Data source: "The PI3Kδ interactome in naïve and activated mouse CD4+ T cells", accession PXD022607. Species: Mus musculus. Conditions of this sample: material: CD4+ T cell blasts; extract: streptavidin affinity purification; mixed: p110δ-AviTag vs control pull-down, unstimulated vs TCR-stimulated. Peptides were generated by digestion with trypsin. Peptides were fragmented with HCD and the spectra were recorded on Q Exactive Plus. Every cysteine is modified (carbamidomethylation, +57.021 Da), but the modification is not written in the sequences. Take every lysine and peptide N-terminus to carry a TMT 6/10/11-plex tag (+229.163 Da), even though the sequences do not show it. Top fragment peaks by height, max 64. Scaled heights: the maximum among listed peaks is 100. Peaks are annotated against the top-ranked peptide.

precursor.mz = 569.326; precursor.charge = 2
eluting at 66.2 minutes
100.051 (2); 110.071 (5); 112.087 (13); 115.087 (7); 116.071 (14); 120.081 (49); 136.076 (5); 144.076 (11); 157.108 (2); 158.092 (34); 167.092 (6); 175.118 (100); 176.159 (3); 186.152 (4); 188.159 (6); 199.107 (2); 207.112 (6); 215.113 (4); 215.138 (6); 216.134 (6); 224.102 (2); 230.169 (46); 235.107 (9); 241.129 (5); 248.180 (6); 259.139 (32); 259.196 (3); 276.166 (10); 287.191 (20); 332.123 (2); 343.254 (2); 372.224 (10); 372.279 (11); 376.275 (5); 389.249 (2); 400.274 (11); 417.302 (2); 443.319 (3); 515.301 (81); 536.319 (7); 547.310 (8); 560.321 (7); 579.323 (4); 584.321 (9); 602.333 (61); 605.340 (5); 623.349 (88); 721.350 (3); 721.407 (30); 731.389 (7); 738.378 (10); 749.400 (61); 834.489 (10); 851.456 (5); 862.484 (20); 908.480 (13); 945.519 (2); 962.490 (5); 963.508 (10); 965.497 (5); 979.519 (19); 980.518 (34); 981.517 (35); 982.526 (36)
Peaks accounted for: y1 at 175.118 | y2 at 276.166 | y3 at 389.249 | y4 at 536.319 | y5 at 623.349 | y6 at 738.378 | y7 at 851.456 | b1 at 287.191 | b2 at 400.274 | b3 at 515.301 | b4 at 602.333 | b5 at 749.400 | b6 at 862.484 | y1-H2O at 157.108 | y1-NH3 at 158.092 | y2-NH3 at 259.139 | y3-NH3 at 372.224 | y5-H2O at 605.340 | y6-NH3 at 721.350 | b4-H2O at 584.321 | b5-H2O at 731.389 | b7-H2O at 945.519 | a1 at 259.196 | a2 at 372.279 | a5 at 721.407 | a6 at 834.489 | parent-H2O^2 at 560.321 | SF-CO internal at 207.112 | LT internal at 215.138 | SF internal at 235.107 | Imm-R-NH3 at 112.087 | Imm-F at 120.081 | whole tag at 230.169
Proposed sequence: GLDSFLTR (0.99)
Mods: only the fixed ones
Molecular formula: C48[13C]4H85N12[15N]O15
Calculated monoisotopic mass: 1136.6393 Da
Bond coverage: 7 of 7
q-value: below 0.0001
Protein's organism: Mus musculus
Neutral mass: 1136.637 Da
Residues whose order the peaks leave open: none